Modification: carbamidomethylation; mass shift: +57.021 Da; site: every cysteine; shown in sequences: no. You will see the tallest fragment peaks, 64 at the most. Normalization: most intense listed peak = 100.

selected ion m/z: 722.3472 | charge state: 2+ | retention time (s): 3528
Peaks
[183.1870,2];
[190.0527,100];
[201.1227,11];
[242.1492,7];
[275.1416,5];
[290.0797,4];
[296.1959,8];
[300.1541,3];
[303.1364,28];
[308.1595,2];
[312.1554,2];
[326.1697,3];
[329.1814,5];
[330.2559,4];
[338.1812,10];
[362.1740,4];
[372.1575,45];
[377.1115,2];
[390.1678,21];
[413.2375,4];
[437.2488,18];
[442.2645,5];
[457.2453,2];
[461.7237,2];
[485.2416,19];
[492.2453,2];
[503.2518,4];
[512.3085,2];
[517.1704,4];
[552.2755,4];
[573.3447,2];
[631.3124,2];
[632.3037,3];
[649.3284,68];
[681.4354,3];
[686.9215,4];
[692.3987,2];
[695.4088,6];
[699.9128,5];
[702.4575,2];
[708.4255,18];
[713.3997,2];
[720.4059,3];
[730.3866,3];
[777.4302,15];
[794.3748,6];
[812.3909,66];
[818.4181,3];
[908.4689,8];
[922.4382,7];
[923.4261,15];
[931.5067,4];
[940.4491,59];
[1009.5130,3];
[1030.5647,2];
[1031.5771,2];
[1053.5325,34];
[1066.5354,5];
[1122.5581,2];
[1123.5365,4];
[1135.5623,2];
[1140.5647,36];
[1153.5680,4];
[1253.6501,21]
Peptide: [+43.0058]-M[+15.9949]LSLQYPDVYR 99%
Mods: carbamylation on the N-terminus and oxidation on M1
Molecular formula: C64H98N16O20S
Calculated mass: 1442.6864 Da
Precursor mass error: -4.5 ppm
Bond coverage: 9 of 10
Protein match: Prolyl endopeptidase (PREP, P48147)
Location: 1-11
Precursor neutral mass: 1442.680 Da
Marked peaks:
y2: 338.1812
y3: 437.2488
y4: 552.2755
y5: 649.3284
y6: 812.3909
y7: 940.4491
y8: 1053.5325
y9: 1140.5647
y10: 1253.6501
b5: 632.3037
y5-18: 631.3124
y6-18: 794.3748
y7-18: 922.4382
y7-17: 923.4261
y7-18(2+): 461.7237
y9-18: 1122.5581
y9-17: 1123.5365
int LS: 201.1227
int LQ: 242.1492
int PDV: 312.1554
int SLQ: 329.1814
int LSLQ: 442.2645
int SLQY: 492.2453

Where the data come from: The sample was obtained from Homo sapiens. The sample: strain: BT-474; material: cultured breast cancer cells; extract: full proteome, hydrophilic strong anion exchange fractionation; fraction: 14. Cleaved with trypsin. Fragmented using HCD.